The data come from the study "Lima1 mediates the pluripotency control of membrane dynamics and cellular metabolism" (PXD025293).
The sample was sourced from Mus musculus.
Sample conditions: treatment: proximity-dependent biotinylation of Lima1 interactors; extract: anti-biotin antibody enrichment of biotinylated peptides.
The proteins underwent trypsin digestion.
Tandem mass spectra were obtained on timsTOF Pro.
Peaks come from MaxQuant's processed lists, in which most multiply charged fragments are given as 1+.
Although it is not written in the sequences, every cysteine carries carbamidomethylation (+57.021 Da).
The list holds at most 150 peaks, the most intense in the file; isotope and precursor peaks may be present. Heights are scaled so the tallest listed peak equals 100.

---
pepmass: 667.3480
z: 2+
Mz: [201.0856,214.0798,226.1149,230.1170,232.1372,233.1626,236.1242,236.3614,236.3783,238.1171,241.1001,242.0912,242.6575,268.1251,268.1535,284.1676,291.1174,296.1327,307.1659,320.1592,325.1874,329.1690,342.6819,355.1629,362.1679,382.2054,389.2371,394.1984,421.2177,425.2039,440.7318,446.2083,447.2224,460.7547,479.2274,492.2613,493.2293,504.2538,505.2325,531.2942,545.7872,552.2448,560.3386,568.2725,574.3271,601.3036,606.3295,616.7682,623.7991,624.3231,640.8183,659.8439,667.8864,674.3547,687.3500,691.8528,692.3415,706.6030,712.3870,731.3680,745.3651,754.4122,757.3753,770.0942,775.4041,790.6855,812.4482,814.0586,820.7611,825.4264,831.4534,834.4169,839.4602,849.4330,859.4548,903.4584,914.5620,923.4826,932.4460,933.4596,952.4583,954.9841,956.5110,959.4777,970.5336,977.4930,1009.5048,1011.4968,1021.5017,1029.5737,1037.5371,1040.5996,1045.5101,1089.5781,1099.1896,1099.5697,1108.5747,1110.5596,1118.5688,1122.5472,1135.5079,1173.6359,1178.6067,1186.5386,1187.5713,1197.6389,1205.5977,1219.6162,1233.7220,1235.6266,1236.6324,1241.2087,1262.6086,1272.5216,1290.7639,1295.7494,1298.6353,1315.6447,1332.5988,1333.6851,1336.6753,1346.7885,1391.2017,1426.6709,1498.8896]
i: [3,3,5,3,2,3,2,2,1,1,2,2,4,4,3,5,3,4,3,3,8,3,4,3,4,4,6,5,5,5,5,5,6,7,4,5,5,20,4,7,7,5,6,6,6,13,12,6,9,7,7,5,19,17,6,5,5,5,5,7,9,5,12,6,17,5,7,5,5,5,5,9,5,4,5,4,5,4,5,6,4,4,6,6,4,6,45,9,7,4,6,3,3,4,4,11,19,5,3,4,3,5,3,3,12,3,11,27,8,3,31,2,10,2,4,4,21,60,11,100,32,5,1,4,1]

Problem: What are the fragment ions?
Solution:
- 226.1149: b2
- 284.1676: y2
- 320.1592: int. FTA
- 325.1874: b3
- 329.1690: y6-NH3++
- 504.2538: y4
- 545.7872: y10-H2O++
- 674.3547: y6
- 731.3680: b7
- 775.4041: y7
- 1009.5048: y9
- 1108.5747: y10
- 1187.5713: b11
- 1219.6162: y11-NH3
- 1236.6324: y11
- 1333.6851: precursor

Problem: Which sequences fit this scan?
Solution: PQVSFTAVGYHK
Conf.: confident
Competing matches: nothing close

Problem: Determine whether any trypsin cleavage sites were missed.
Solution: No missed sites.

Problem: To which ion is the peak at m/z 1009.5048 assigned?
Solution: mz=1009.5048; ion=y9; description=the last 9 residues (SFTAVGYHK), charge 1+